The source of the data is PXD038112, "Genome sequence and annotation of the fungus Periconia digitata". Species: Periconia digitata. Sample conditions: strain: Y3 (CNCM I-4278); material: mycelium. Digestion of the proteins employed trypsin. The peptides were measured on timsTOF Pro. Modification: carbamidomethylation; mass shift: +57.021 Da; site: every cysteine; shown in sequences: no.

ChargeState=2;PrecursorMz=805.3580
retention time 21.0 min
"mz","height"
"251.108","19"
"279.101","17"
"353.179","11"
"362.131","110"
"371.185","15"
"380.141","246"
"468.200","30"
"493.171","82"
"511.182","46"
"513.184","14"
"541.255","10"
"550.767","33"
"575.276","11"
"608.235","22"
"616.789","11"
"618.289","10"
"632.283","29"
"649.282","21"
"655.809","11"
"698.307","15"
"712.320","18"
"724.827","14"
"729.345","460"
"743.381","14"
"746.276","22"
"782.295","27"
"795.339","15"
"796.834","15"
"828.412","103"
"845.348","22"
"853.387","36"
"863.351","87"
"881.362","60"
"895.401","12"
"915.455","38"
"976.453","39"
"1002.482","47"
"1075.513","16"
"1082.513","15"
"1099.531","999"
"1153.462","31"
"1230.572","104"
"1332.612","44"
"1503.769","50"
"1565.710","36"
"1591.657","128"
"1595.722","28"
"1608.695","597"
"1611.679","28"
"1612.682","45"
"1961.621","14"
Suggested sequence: DYTMPSSVPGQGNEK
Posterior probability: 99%
Modifications: none | Chemical formula: C67H104N18O26S | Precursor error: -4.7 ppm | Matched intensity: 64% | Bond coverage: 8 of 14 | Source protein: Pre-mRNA processing factor 4 (PRP4)-like domain-containing protein (PDIGIT_LOCUS2319, A0A9W4XEV4) | Location: 33-47 | Protein's organism: Periconia digitata | Precursor neutral mass: 1608.701 Da | Order taken from the database: D1-Y2, P9-G10, Q11-K15
Assignments:
m/z 279.101: b2
m/z 362.131: b3-H2O
m/z 380.141: b3
m/z 493.171: b4-H2O
m/z 511.182: b4
m/z 541.255: y11-H2O 2+
m/z 575.276: y5
m/z 608.235: b5
m/z 712.320: y7-NH3
m/z 729.345: y7
m/z 782.295: b7
m/z 796.834: parent-NH3 2+
m/z 828.412: y8
m/z 863.351: b8-H2O
m/z 881.362: b8
m/z 915.455: y9
m/z 1002.482: y10
m/z 1082.513: y11-NH3
m/z 1099.531: y11
m/z 1230.572: y12